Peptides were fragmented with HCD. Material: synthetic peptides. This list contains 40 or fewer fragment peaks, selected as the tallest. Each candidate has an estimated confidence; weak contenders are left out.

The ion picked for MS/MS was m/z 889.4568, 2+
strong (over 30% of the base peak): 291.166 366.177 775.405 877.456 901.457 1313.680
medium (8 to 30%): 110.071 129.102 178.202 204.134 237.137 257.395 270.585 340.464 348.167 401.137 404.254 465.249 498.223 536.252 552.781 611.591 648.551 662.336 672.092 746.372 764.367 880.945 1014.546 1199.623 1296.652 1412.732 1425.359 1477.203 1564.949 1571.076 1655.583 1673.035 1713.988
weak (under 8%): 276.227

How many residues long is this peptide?
Peptide length = 17 residues.

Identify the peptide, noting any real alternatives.
DIHVNGQLPAAEEISGK
Estimated probability: 99%

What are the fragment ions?
204.134 y2 +GK | 291.166 y3 +S | 404.254 y4 +I | 662.336 y6 +EE | 901.457 y9 +PAA | 1014.546 y10 +L | 1199.623 y12 +GQ | 1313.680 y13 +N | 1412.732 y14 +V | 775.405 y15++ +H | 366.177 b3 +DIH | 465.249 b4 +V | 764.367 b7 +NGQ | 877.456 b8 +L | 129.102 y1-H2O | 1296.652 y13-NH3 | 348.167 b3-H2O | 746.372 b7-H2O | 880.945 precursor-NH3++ | 237.137 int. HV | 498.223 int. PAAEE | 110.071 imm H

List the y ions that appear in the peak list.
y2, y3, y4, y6, y9, y10, y12, y13, y14 and y15.

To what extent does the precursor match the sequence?
m/z (calc) = 889.4576; error = -0.9 ppm.

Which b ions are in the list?
b3, b4, b7 and b8.

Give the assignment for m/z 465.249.
m/z 465.249, ion b4, the first 4 residues (DIHV), charge 1+.